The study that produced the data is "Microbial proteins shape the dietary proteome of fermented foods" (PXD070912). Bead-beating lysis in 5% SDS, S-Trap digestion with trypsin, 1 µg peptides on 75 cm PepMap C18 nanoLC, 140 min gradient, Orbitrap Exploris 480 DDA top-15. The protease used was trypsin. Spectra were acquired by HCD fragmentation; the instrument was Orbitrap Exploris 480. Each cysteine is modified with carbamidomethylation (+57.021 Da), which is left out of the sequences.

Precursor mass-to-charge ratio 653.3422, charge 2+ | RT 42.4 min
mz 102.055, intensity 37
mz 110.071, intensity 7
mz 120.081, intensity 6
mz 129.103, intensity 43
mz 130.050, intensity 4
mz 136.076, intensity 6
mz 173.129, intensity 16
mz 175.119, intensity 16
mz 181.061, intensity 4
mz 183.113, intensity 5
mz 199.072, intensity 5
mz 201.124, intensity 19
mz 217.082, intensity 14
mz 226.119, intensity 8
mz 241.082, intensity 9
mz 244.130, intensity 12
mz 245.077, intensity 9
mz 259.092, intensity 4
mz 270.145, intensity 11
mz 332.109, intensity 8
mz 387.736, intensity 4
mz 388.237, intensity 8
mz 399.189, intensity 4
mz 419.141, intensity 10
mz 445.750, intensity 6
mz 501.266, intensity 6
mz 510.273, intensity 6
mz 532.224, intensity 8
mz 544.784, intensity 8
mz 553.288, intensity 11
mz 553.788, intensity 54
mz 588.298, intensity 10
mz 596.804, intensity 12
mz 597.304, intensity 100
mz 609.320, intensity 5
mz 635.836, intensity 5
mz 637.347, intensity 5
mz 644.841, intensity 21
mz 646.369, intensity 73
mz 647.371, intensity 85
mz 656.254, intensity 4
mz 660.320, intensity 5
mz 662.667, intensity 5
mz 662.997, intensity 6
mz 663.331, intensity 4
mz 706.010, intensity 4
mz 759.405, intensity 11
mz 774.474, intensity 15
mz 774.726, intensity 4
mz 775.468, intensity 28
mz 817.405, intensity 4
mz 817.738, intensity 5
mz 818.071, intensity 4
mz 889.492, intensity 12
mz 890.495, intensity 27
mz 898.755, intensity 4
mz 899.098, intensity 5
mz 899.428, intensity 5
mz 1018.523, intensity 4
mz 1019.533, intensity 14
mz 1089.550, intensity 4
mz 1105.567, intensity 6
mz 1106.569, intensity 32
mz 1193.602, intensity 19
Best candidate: ISSEDKPFNLR, 99%
Molecular formula: C57H92N16O19; Theoretical neutral mass: 1304.6725 Da; Error: -2.0 ppm; Explained intensity: 29%; Bonds covered: 7 of 10; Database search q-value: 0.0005; Peptide ends: one end was not made by the enzyme; Stretches of unproven order: P7-L10
Assigned peaks:
175.119 → y1
646.369 → y5
387.736 → y6++
889.492 → y7
1018.523 → y8
1105.567 → y9
553.288 → y9++
596.804 → y10++
201.124 → b2
532.224 → b5
660.320 → b6
183.113 → b2-H2O
270.145 → b3-H2O
399.189 → b4-H2O
173.129 → a2
332.109 → SED internal
419.141 → SSED internal
102.055 → imm E
120.081 → imm F